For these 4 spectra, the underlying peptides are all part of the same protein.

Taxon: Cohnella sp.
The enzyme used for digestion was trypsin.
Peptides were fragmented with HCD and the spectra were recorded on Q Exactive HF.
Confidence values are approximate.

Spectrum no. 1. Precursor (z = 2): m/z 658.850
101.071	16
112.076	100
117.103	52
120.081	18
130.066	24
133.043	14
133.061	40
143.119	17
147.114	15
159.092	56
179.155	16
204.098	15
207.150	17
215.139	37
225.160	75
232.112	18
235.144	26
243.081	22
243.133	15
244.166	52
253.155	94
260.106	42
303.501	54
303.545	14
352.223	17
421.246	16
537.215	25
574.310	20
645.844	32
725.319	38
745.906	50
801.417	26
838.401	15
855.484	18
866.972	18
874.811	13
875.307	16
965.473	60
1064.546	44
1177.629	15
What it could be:
1. [+42.0106]-PLVSMNEFLPK - 98%
Peak assignments: [(147.114, "y1"), (244.166, "y2"), (965.473, "y8"), (1064.546, "y9"), (1177.629, "y10"), (253.155, "b2"), (352.223, "b3"), (235.144, "b2-H2O"), (421.246, "b4-H2O"), (112.076, "a1"), (225.160, "a2"), (120.081, "F immonium")]

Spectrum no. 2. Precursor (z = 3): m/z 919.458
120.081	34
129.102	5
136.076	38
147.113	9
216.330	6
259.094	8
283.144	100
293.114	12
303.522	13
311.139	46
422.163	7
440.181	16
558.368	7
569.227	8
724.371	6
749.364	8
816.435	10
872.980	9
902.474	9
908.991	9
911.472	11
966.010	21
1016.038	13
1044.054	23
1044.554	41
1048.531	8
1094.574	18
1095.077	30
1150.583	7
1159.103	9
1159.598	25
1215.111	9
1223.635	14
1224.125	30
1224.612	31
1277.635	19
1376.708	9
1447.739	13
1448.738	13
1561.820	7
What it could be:
1. FYEETGVDALAIAVGTAHGMYKGEVK - 99%
Peak assignments: [(147.113, "y1"), (911.472, "y8"), (1048.531, "y9"), (1277.635, "y12"), (1376.708, "y13"), (1447.739, "y14"), (724.371, "y14++"), (816.435, "y16++"), (872.980, "y17++"), (966.010, "y19++"), (1044.054, "y21++"), (1094.574, "y22++"), (1159.103, "y23++"), (1223.635, "y24++"), (311.139, "b2"), (440.181, "b3"), (569.227, "b4"), (129.102, "y1-H2O"), (1150.583, "y23-NH3++"), (1215.111, "y24-NH3++"), (283.144, "a2"), (259.094, "int(EE)"), (293.114, "int(YE)"), (120.081, "F immonium"), (136.076, "Y immonium"), (1044.554, "y21++ 13C"), (1095.077, "y22++ 13C"), (1159.598, "y23++ 13C"), (1448.738, "y14 13C")]

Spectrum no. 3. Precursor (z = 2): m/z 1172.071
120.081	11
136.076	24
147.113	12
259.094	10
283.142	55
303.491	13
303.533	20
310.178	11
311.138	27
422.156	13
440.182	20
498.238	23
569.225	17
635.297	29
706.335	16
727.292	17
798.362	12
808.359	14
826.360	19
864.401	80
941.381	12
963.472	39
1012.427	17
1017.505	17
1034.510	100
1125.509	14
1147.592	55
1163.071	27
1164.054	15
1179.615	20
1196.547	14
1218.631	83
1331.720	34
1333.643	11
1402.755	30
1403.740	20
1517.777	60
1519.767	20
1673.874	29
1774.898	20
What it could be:
1. FYEETGVDALAIAVGTAHGMYK - 99%
Peak assignments: [(147.113, "y1"), (310.178, "y2"), (498.238, "y4"), (635.297, "y5"), (706.335, "y6"), (864.401, "y8"), (963.472, "y9"), (1034.510, "y10"), (1147.592, "y11"), (1218.631, "y12"), (1331.720, "y13"), (1402.755, "y14"), (1517.777, "y15"), (1673.874, "y17"), (311.138, "b2"), (440.182, "b3"), (569.225, "b4"), (727.292, "b6"), (826.360, "b7"), (941.381, "b8"), (1012.427, "b9"), (1125.509, "b10"), (1196.547, "b11"), (808.359, "b7-H2O"), (283.142, "a2"), (798.362, "a7"), (1163.071, "parent-H2O++"), (259.094, "int(EE)"), (422.156, "int(YEE)"), (120.081, "F immonium"), (136.076, "Y immonium")]

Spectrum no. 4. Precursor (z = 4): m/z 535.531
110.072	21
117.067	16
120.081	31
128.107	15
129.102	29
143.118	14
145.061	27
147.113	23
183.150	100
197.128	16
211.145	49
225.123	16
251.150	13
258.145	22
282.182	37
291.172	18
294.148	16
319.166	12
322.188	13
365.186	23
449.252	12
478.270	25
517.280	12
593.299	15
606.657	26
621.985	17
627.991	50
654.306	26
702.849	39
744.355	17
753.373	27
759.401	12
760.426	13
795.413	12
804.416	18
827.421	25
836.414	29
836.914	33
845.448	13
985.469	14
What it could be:
1. SGLPIALHLDHGSTFDIAM[+15.9949]K - 99%
Peak assignments: [(147.113, "y1"), (294.148, "y2"), (365.186, "y3"), (478.270, "y4"), (593.299, "y5"), (985.469, "y9"), (744.355, "y13++"), (836.414, "y15++"), (627.991, "y17+++"), (145.061, "b2"), (258.145, "b3"), (129.102, "y1-H2O"), (804.416, "y15-CH4SO++"), (117.067, "a2"), (282.182, "int(PIA)"), (322.188, "int(ALH)"), (110.072, "H immonium"), (120.081, "F immonium"), (836.914, "y15++ 13C")]

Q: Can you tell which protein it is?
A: Class II fructose-1,6-bisphosphate aldolase (fba, A0ABT6TRJ3, Cohnella hashimotonis).

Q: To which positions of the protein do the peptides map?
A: PLVSMNEFLPK (2-12), SGLPIALHLDHGSTFDIAMK (73-92), FYEETGVDALAIAVGTAHGMYK (163-184), FYEETGVDALAIAVGTAHGMYKGEVK (163-188).

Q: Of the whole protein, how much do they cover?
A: 57 of 284 residues covered (20%).